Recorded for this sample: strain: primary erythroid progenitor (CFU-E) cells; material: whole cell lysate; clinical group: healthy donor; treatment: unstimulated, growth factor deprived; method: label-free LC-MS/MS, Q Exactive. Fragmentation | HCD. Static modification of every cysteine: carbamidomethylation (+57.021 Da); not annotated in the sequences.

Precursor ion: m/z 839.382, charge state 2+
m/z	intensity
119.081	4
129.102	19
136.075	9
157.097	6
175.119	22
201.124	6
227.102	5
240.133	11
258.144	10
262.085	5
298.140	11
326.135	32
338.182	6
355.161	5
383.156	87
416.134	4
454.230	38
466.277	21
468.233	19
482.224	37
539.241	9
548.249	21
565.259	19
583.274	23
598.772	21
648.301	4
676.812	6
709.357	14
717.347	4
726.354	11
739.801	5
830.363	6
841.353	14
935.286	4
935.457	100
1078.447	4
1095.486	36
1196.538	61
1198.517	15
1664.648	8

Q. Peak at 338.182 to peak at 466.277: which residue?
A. Peak-to-peak difference 128.095; matches lysine (K), residue mass 128.095.

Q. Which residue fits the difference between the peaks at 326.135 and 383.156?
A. Taking the difference yields 57.021, in agreement with glycine (G), residue mass 57.021.

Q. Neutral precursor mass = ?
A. Mass (neutral) 1676.749 Da, computed as (m/z − 1.00728) × 2.

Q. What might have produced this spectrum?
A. (pyro)-QDVGVTCPEQDKYR 99%

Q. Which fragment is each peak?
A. y7 935.46; b4 383.16; y9 1196.54; a5 454.23; b5 482.22; y8 1095.49; b3 326.14; b6 583.27; y1 175.12; y8²⁺ 548.25; y9²⁺ 598.77; y3 466.28; int(VG-CO) 129.10; b6-H2O 565.26; y7²⁺ 468.23; y5 709.36; int(GVT-H2O) 240.13; a3 298.14; y12²⁺ 726.35; int(GVT) 258.14; Imm-Y 136.08; y8-H2O²⁺ 539.24; y2 338.18; int(VT) 201.12; y11²⁺ 676.81; int(VG) 157.10; a4 355.16; int(TC) 262.09; int(PE) 227.10; y10²⁺ 648.30; y12-H2O²⁺ 717.35

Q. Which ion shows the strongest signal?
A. The ion y7 gives the peak at m/z 935.457; it corresponds to the last 7 residues (PEQDKYR), charge 1+.

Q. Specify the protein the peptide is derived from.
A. Myeloperoxidase (MPO, P05164), residues 161 to 174.